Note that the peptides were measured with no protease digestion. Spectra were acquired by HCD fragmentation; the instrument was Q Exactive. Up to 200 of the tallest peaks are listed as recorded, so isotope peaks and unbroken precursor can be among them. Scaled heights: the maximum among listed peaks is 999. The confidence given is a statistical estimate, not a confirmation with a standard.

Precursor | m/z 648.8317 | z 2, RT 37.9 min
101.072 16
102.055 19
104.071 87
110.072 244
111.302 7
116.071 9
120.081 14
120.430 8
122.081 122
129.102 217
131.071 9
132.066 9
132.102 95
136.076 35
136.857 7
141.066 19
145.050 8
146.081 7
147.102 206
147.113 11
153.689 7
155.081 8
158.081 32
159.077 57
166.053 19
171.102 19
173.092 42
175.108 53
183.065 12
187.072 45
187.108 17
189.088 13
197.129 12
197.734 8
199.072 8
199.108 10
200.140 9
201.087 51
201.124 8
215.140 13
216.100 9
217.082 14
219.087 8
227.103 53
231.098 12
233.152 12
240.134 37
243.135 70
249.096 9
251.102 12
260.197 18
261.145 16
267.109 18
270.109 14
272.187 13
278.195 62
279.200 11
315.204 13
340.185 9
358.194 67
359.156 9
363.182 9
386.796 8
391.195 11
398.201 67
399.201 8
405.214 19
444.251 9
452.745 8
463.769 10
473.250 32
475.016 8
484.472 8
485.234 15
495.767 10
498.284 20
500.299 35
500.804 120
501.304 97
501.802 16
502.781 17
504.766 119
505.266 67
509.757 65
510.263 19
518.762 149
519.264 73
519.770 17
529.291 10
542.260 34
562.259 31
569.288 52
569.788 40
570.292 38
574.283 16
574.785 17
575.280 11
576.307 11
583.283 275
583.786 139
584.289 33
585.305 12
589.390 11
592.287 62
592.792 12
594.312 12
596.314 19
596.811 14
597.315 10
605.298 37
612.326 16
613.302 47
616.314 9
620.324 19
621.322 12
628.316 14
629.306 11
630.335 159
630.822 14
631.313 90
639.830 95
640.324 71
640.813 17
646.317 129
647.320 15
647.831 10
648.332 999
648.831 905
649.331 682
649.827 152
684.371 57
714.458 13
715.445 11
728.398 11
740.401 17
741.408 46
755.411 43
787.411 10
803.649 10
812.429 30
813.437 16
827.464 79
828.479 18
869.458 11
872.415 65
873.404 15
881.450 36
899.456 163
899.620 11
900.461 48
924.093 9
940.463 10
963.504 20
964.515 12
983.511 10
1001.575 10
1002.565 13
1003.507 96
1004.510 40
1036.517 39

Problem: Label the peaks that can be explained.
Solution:
m/z 648.831: p^2+
m/z 649.331: p^2+ iso1
m/z 583.283: b11^2+
m/z 110.072: imm(H)
m/z 899.456: b9
m/z 518.762: b10^2+
m/z 583.786: b11^2+ iso1
m/z 132.102: y1
m/z 639.830: p-H2O^2+
m/z 519.264: b10^2+ iso1
m/z 640.324: p-NH3^2+
m/z 243.135: y2-H2O
m/z 398.201: y3
m/z 509.757: b10-H2O^2+
m/z 684.371: b6
m/z 201.087: b2
m/z 900.461: b9 iso1
m/z 613.302: y6
m/z 755.411: b7
m/z 173.092: a2
m/z 1036.517: b10
m/z 881.450: b9-H2O
m/z 542.260: y5
m/z 584.289: b11^2+ iso2
m/z 812.429: b8
m/z 102.055: imm(E)
m/z 510.263: b10-H2O^2+ iso1
m/z 574.785: b11-H2O^2+ iso1
m/z 519.770: b10^2+ iso2
m/z 261.145: y2
m/z 813.437: b8 iso1
m/z 574.283: b11-H2O^2+
m/z 485.234: y4
m/z 585.305: b5
m/z 940.463: y9
m/z 216.100: int(AGS)
m/z 399.201: y3 iso1

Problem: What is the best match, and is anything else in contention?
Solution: AEREVVAGSHEL
Probability: 0.99
Other candidates: nothing close

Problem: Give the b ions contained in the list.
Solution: b2, b5, b6, b7, b8, b9, b10 and b11.

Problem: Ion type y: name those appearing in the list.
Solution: y1, y2, y3, y4, y5, y6 and y9.

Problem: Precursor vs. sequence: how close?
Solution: Calculated m/z: 648.8308; error: +1.4 ppm.